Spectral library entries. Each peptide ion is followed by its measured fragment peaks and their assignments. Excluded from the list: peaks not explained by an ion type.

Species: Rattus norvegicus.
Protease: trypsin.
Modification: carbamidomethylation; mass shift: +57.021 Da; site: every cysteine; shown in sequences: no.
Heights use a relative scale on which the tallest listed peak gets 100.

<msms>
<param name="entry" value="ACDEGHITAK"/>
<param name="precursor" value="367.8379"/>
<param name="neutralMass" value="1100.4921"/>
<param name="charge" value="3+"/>
<ms2>
<ion mz="102.055" int="17" label="imm(E)"/>
<ion mz="110.072" int="100" label="imm(H)"/>
<ion mz="129.102" int="87" label="y1-H2O"/>
<ion mz="130.086" int="85" label="y1-NH3"/>
<ion mz="133.043" int="51" label="imm(C(cam))"/>
<ion mz="147.113" int="67" label="y1"/>
<ion mz="200.139" int="8" label="y2-H2O"/>
<ion mz="204.080" int="20" label="a2"/>
<ion mz="218.150" int="32" label="y2"/>
<ion mz="232.075" int="9" label="b2"/>
<ion mz="285.174" int="8" label="y5++"/>
<ion mz="306.120" int="19" label="int(EGH-H2O)"/>
<ion mz="308.171" int="17" label="int(GHI)"/>
<ion mz="313.684" int="5" label="y6++"/>
<ion mz="319.198" int="35" label="y3"/>
<ion mz="324.130" int="23" label="int(EGH)"/>
<ion mz="409.220" int="5" label="int(GHIT)"/>
<ion mz="414.270" int="5" label="y4-H2O"/>
<ion mz="432.281" int="25" label="y4"/>
<ion mz="439.157" int="23" label="int(DEGH)"/>
<ion mz="626.363" int="18" label="y6"/>
</ms2>
</msms>
Est. probability: 0.99

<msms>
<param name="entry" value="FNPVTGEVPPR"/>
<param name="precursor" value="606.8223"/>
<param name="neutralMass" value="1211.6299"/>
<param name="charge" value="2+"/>
<ms2>
<ion mz="120.081" int="99" label="imm(F)"/>
<ion mz="169.133" int="100" label="int(PV-CO)"/>
<ion mz="175.119" int="25" label="y1"/>
<ion mz="197.128" int="32" label="int(PV)"/>
<ion mz="262.118" int="47" label="b2"/>
<ion mz="352.198" int="31" label="y3-NH3"/>
<ion mz="369.226" int="36" label="y3"/>
<ion mz="468.293" int="25" label="y4"/>
<ion mz="654.355" int="32" label="y6"/>
<ion mz="755.405" int="88" label="y7"/>
<ion mz="854.470" int="20" label="y8"/>
<ion mz="951.526" int="52" label="y9"/>
</ms2>
</msms>
Est. probability: 0.99

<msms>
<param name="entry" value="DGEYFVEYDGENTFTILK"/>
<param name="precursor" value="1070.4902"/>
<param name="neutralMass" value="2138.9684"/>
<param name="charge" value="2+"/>
<ms2>
<ion mz="102.055" int="30" label="imm(E)"/>
<ion mz="120.081" int="52" label="imm(F)"/>
<ion mz="129.102" int="9" label="y1-H2O"/>
<ion mz="130.086" int="9" label="y1-NH3"/>
<ion mz="136.076" int="78" label="imm(Y)"/>
<ion mz="145.060" int="9" label="a2"/>
<ion mz="147.112" int="14" label="y1"/>
<ion mz="173.056" int="42" label="b2"/>
<ion mz="187.071" int="20" label="int(GE)"/>
<ion mz="215.139" int="7" label="int(TI)"/>
<ion mz="216.097" int="10" label="int(NT)"/>
<ion mz="219.149" int="16" label="int(FV-CO)"/>
<ion mz="229.118" int="7" label="int(VE)"/>
<ion mz="247.144" int="11" label="int(FV)"/>
<ion mz="260.197" int="20" label="y2"/>
<ion mz="274.103" int="9" label="a3"/>
<ion mz="275.102" int="16" label="int(EY-H2O)"/>
<ion mz="283.144" int="25" label="int(YF-CO)"/>
<ion mz="284.088" int="12" label="b3-H2O"/>
<ion mz="293.113" int="16" label="int(EY)"/>
<ion mz="302.098" int="100" label="b3"/>
<ion mz="311.139" int="23" label="int(YF)"/>
<ion mz="350.135" int="12" label="int(GEY)"/>
<ion mz="350.171" int="6" label="int(TFT)"/>
<ion mz="373.281" int="9" label="y3"/>
<ion mz="376.187" int="6" label="int(FVE)"/>
<ion mz="437.165" int="7" label="a4"/>
<ion mz="447.152" int="15" label="b4-H2O"/>
<ion mz="465.162" int="30" label="b4"/>
<ion mz="474.329" int="14" label="y4"/>
<ion mz="584.234" int="8" label="a5"/>
<ion mz="612.229" int="11" label="b5"/>
<ion mz="621.396" int="9" label="y5"/>
<ion mz="722.445" int="7" label="y6"/>
<ion mz="1022.549" int="9" label="y9"/>
<ion mz="1023.547" int="9" label="y9 iso1"/>
<ion mz="1137.575" int="7" label="y10"/>
<ion mz="1300.637" int="7" label="y11"/>
<ion mz="1429.672" int="7" label="y12"/>
<ion mz="1430.675" int="11" label="y12 iso1"/>
</ms2>
</msms>
Est. probability: 0.99